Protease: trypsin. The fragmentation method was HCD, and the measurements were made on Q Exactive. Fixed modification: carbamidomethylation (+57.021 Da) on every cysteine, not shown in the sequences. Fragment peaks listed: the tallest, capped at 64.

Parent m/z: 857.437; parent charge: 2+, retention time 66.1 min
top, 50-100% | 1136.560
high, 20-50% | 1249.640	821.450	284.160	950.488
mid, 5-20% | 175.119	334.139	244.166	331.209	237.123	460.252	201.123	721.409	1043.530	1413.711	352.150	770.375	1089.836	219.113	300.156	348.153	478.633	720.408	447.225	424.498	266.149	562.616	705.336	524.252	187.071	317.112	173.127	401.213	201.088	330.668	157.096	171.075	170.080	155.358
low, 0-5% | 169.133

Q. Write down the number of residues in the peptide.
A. 15 residues in total.

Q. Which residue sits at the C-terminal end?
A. Arginine, written R.

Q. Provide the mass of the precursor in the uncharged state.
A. 1712.859 Da, found by subtracting 1.00728 from the m/z and multiplying the difference by 2.

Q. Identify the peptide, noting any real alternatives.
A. ISTYLGEETFLEGVR
Estimated confidence: 0.99

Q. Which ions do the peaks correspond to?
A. 157.096: int GV; 173.127: a2; 175.119: y1; 187.071: int GE; 201.123: b2; 284.160: b3-H2O; 300.156: int LGE; 331.209: y3; 334.139: int STY-H2O; 352.150: int STY; 447.225: b4-H2O; 460.252: y4; 720.408: y6; 821.450: y7; 950.488: y8; 1136.560: y10; 1249.640: y11

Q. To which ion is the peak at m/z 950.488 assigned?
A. Ion y8 is the peak at m/z 950.488: the last 8 residues (ETFLEGVR), charge 1+.

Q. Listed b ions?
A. b2.

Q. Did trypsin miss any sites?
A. No site was missed.